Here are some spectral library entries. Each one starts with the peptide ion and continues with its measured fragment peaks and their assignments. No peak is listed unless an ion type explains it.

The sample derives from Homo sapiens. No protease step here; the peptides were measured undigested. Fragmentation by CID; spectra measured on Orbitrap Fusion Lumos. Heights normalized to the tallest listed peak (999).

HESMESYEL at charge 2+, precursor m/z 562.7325
    {243.13, 192} y2-H2O
    {261.14, 85} y2
    {423.66, 154} b7-H2O²⁺
    {497.18, 999} b8²⁺
    {511.24, 84} y4
    {614.22, 196} b5
    {701.26, 149} b6
    {864.32, 505} b7
    {993.36, 806} b8
Estimated probability: 95%

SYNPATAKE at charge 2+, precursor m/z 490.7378
    {148.06, 25} y1
    {223.11, 517} a2
    {251.10, 236} b2
    {276.16, 71} y2
    {337.15, 28} a3
    {347.19, 48} y3
    {356.69, 28} y7-H2O²⁺
    {365.15, 76} b3
    {365.69, 107} y7²⁺
    {448.24, 76} y4
    {469.28, 25} int(PATAK)
    {516.21, 15} b5-NH3
    {519.28, 22} y5
    {533.23, 43} b5
    {598.32, 17} y6-H2O
    {616.33, 918} y6
    {634.28, 32} b6
    {687.31, 33} b7-H2O
    {688.30, 25} b7-NH3
    {705.32, 81} b7
    {712.36, 20} y7-H2O
    {730.37, 999} y7
    {833.42, 88} b8
Estimated probability: 99%